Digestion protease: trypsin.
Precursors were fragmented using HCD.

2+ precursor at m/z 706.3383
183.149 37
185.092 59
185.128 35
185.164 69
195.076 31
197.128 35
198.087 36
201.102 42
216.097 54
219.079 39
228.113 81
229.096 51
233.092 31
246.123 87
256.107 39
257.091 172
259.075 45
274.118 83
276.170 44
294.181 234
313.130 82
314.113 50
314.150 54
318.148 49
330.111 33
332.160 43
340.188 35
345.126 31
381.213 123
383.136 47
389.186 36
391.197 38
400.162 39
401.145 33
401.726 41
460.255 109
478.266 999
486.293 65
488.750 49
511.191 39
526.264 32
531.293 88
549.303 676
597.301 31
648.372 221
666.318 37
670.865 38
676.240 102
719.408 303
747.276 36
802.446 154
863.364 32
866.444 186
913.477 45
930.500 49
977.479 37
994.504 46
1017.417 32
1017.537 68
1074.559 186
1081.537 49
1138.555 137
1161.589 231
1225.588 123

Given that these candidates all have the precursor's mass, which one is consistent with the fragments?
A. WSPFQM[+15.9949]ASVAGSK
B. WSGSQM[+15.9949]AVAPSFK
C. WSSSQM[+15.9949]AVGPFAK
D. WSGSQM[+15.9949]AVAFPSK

B: WSGSQM[+15.9949]AVAPSFK. The matched b and y ions number 3 for A, 13 for B, 4 for C and 11 for D.

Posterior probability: 0.99
Fragment ions: 478.266 (y4), 549.303 (y5), 719.408 (y7), 294.181 (y2), 1161.589 (y12-CH4SO), 648.372 (y6), 866.444 (y8), 1074.559 (y11-CH4SO), 802.446 (y8-CH4SO), 1138.555 (y11), 1225.588 (y12), 381.213 (y3), 460.255 (y4-H2O), 676.240 (b6-NH3), 531.293 (y5-H2O), 246.123 (a2), 274.118 (b2), 313.130 (b3-H2O), 1017.537 (y10-CH4SO), 185.092 (internal-PS), 314.150 (internal-PSF-H2O), 216.097 (internal-SQ), 318.148 (internal-M[+15.9949]AV), 488.750 (y9-H2O²⁺), 930.500 (y9-CH4SO), 1081.537 (y10), 994.504 (y9), 276.170 (y2-H2O), 332.160 (internal-PSF), 400.162 (b4-H2O), 219.079 (internal-M[+15.9949]A), 256.107 (b2-H2O), 977.479 (y9-NH3), 198.087 (internal-SQ-H2O), 747.276 (b7-NH3), 389.186 (internal-M[+15.9949]AVA), 863.364 (b8)